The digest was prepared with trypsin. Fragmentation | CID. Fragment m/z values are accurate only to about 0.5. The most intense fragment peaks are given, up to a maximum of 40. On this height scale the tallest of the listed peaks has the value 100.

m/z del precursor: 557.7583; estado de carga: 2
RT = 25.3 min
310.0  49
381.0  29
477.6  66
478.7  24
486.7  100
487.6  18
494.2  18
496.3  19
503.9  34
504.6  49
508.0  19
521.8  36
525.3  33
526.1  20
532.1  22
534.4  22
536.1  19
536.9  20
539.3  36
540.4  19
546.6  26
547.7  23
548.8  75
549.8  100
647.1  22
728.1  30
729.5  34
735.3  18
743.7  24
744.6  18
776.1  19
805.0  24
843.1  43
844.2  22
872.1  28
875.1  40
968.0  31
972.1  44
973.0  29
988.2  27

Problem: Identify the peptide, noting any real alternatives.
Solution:
- AAEDSM[+15.9949]LAYK	firm

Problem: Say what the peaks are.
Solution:
m/z 310.0: y2
m/z 381.0: y3
m/z 486.7: y8^2
m/z 494.2: y4
m/z 548.8: prec-18^2
m/z 728.1: y6
m/z 805.0: b8
m/z 843.1: y7
m/z 844.2: y7 13C
m/z 968.0: b9
m/z 972.1: y8
m/z 973.0: y8 13C

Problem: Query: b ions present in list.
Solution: b8 and b9.

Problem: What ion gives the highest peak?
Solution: m/z 486.7 = y8^2; the last 8 residues (EDSMLAYK), charge 2+.

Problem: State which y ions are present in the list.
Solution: y2, y3, y4, y6, y7 and y8.

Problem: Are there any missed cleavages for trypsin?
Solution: No, none.